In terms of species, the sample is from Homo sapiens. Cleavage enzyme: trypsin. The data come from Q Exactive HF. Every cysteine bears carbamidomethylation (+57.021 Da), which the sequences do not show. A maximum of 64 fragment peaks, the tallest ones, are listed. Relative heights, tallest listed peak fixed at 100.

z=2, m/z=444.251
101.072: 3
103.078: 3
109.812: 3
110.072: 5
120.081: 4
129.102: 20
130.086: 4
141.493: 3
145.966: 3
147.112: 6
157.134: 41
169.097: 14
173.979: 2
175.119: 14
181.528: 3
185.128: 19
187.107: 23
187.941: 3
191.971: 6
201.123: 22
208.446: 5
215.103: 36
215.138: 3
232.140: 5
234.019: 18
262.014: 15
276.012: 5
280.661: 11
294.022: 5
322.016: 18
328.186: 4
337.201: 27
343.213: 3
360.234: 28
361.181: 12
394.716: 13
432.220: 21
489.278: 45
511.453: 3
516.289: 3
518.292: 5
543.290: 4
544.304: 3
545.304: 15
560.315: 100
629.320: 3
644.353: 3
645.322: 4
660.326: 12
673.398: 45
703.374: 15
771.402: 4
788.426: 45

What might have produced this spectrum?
{"VDIAEGRK": "almost certain"}

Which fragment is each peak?
y1: 147.112
y3: 360.234
y4: 489.278
y5: 560.315
y5++: 280.661
y6: 673.398
y6++: 337.201
y7: 788.426
y7++: 394.716
b2: 215.103
b3: 328.186
y1-H2O: 129.102
y1-NH3: 130.086
y5-NH3: 543.290
y7-NH3: 771.402
a2: 187.107
int. IA-CO: 157.134
int. IA: 185.128